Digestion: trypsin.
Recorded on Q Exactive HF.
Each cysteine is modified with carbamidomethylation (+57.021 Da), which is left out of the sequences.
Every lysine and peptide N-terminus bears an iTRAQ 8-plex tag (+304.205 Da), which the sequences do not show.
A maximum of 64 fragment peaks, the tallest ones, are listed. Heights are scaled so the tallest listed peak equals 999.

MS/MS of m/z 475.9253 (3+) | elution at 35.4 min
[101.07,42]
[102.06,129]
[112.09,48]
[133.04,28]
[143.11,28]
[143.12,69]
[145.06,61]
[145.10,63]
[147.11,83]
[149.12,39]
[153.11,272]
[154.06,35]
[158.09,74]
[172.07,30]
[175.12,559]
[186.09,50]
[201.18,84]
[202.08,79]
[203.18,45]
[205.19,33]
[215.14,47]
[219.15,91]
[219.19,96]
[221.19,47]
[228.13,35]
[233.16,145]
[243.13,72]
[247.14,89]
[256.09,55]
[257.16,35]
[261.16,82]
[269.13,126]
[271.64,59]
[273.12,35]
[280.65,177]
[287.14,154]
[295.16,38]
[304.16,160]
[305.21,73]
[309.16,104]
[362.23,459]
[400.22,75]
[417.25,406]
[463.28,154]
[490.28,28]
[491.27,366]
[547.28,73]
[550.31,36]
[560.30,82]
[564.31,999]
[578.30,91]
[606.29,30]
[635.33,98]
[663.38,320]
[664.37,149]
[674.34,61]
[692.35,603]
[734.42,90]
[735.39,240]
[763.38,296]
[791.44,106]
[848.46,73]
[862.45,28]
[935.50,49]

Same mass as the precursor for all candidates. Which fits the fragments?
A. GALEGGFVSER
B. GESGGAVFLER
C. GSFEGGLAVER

Select B (GESGGAVFLER).

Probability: 99%
Peak labels: y4 564.31 | b5 692.35 | y1 175.12 | b1 362.23 | y3 417.25 | b2 491.27 | y5 663.38 | b6 763.38 | a6 735.39 | y2 304.16 | y2-NH3 287.14 | a2 463.28 | internal FL-CO 233.16 | imm. E 102.06 | y7 791.44 | b4 635.33 | internal VF-CO 219.15 | b3 578.30 | y6 734.42 | internal VF 247.14 | internal FL 261.16 | b3-H2O 560.30 | internal SGG 202.08 | y3-NH3 400.22 | y1-NH3 158.09 | y4-NH3 547.28 | y8 848.46 | internal LE 243.13 | b5-H2O 674.34 | internal SG 145.06 | internal GGA 186.09 | y9 935.50 | imm. R-NH3 112.09 | internal LE-CO 215.14 | a3 550.31 | internal SGGA 273.12 | internal GAV 228.13 | b7 862.45